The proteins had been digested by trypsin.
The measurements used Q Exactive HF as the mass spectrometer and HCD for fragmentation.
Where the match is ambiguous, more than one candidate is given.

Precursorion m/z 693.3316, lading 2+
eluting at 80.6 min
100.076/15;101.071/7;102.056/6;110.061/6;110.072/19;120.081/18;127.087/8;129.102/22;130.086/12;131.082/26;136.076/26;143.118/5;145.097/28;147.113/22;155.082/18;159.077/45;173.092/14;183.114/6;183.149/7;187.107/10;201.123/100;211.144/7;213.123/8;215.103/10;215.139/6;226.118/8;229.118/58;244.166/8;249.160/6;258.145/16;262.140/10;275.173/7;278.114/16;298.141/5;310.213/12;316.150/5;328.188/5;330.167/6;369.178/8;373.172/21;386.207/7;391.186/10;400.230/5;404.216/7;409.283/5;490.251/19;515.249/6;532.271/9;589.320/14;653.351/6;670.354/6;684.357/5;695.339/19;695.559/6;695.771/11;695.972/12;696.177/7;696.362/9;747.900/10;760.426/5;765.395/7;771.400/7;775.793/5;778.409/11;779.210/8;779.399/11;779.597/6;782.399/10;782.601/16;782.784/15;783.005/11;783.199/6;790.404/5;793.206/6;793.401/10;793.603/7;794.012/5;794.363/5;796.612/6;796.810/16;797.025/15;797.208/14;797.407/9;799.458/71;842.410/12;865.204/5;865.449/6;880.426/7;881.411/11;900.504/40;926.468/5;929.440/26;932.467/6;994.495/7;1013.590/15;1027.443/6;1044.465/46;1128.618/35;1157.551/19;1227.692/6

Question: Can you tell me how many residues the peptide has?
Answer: 11 residues in total.

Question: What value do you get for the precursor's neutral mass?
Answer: Neutral mass: 1384.649 Da; formula: (m/z − 1.00728) × 2.

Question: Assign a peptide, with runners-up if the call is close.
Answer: DIIDSFYQEQK
Confidence: 0.99
Other possibilities: n/a

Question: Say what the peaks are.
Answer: [(201.12, "a2"), (229.12, "b2"), (1044.47, "y8"), (929.44, "y7"), (136.08, "Imm-Y"), (147.11, "y1"), (129.10, "y1-18"), (1157.55, "y9"), (695.34, "y5"), (120.08, "Imm-F"), (258.15, "y2-17"), (130.09, "y1-17"), (842.41, "y6"), (532.27, "y4"), (404.22, "y3"), (101.07, "Imm-Q"), (386.21, "y3-18"), (275.17, "y2"), (515.25, "y4-17"), (1027.44, "y8-17"), (102.06, "Imm-E"), (298.14, "internal IDS-18"), (316.15, "internal IDS")]
Further peaks fit a co-eluting peptide: SAVDLTPIVVEDK, charge 2, m/z 693.38; its peaks: b2 159.08, y2 262.14, b4 373.17, y3 391.19, y4 490.25, y5 589.32, b7 684.36, y7 799.46, y8 900.50, y9 1013.59, y10 1128.62, y11 1227.69